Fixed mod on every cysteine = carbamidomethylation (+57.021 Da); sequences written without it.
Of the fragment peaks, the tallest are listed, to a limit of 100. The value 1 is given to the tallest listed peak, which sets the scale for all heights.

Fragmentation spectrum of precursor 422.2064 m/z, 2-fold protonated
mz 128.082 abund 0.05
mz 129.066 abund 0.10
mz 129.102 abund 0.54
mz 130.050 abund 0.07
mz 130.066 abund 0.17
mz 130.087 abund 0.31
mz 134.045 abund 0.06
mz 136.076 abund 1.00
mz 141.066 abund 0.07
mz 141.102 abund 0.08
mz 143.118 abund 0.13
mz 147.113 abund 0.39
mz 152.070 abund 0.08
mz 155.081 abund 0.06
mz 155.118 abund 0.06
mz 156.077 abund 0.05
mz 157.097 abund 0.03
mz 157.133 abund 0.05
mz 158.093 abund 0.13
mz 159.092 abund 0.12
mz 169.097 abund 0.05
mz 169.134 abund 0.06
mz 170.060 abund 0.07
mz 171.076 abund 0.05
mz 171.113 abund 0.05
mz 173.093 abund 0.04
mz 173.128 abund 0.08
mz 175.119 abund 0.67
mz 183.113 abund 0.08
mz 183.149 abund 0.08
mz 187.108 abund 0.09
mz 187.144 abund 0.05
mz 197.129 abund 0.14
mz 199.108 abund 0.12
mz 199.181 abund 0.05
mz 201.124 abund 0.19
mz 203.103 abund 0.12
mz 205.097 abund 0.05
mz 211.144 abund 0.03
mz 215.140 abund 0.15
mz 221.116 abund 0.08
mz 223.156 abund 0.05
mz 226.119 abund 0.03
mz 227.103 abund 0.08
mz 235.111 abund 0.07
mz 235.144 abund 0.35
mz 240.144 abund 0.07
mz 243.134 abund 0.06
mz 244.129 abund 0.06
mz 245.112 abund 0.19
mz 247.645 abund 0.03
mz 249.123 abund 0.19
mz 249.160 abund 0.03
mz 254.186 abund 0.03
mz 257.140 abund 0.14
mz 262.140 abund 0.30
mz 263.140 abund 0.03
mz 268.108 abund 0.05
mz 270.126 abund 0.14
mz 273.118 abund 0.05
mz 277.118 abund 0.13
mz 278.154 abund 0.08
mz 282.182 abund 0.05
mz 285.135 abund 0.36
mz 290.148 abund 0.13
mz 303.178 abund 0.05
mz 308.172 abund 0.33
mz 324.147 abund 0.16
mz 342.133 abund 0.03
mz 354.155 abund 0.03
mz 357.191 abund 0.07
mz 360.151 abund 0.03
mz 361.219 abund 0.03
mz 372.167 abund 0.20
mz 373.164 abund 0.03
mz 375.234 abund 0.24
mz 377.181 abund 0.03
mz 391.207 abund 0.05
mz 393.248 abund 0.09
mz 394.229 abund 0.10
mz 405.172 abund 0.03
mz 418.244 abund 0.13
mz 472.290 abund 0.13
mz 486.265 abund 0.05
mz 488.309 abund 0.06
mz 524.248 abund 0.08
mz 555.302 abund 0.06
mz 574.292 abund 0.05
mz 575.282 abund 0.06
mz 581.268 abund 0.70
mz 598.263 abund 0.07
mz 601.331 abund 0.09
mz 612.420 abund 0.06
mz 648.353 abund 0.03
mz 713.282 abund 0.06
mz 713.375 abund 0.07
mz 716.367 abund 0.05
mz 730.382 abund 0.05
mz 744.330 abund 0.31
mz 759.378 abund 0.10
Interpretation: VYGFSDR
Conf.: near certain
Not ruled out: n/a
Modifications: none | Monoisotopic mass: 842.3923 Da | Precursor error: +7.1 ppm | Intensity explained: 29% | Bond coverage: 6 of 6 | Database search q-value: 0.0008 | Observed mass: 842.398 Da | Stretches of unproven order: none
Identified fragments: y1 +R 175.12, y2 +D 290.15, y3 +S 377.18, y4 +F 524.25, y5 +G 581.27, y6 +Y 744.33, b2 +VY 263.14, y1-NH3 158.09, y2-NH3 273.12, y3-NH3 360.15, a2 235.14, Imm-Y 136.08

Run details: Taxon: Homo sapiens. Sample details: material: lens fiber cells; extract: urea-insoluble fraction; lens region: outer nucleus. Digest: trypsin. These are HCD spectra acquired on Q Exactive.